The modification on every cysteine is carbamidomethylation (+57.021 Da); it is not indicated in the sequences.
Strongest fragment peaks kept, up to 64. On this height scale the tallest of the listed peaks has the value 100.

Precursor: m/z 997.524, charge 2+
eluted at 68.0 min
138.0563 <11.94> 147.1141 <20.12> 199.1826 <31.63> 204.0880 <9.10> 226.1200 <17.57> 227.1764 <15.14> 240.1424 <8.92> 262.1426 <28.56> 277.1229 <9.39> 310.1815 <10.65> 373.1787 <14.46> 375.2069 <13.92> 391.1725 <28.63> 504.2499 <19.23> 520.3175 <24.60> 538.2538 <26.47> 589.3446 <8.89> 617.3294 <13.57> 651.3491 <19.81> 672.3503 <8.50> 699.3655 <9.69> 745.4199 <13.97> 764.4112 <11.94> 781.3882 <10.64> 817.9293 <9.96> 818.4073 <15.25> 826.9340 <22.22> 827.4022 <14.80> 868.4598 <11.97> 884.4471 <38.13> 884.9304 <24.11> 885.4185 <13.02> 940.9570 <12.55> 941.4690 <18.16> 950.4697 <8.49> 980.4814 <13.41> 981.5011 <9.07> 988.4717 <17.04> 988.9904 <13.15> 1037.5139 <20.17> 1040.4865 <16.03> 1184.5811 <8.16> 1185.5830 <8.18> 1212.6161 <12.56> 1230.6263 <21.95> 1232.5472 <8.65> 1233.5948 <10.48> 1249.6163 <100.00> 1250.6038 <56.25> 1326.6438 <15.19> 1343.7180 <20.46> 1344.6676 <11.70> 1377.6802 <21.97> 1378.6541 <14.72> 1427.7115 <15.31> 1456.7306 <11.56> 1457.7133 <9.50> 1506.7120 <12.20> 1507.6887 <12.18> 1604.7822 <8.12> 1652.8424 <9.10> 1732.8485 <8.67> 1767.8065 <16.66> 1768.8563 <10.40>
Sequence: LLDPQTN(deam)TEIANYPIYK
Confidence: 25%
Alternative assignments: LLDPQTNTEIAN(deam)YPIYK (25%); another sequence or form (50%)
Peak assignments for the first candidate: 147.11 = y1, 310.18 = y2, 520.32 = y4, 868.46 = y7, 1326.64 = y11, 1427.71 = y12, 1652.84 = y14, 940.96 = y16^2, 227.18 = b2, 884.45 = b8, 818.41 = y14-17^2, 651.35 = b6-17, 1456.73 = b13-18, 1457.71 = b13-17, 199.18 = a2, 988.99 = prec-17^2

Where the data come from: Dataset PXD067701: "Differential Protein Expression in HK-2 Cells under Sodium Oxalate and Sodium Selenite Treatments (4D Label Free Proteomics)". This sample is of Homo sapiens origin. The sample: strain: HK-2; material: cells; treatment: sodium oxalate. Cleaved with trypsin. Fragment spectra were generated by HCD and measured on Q Exactive.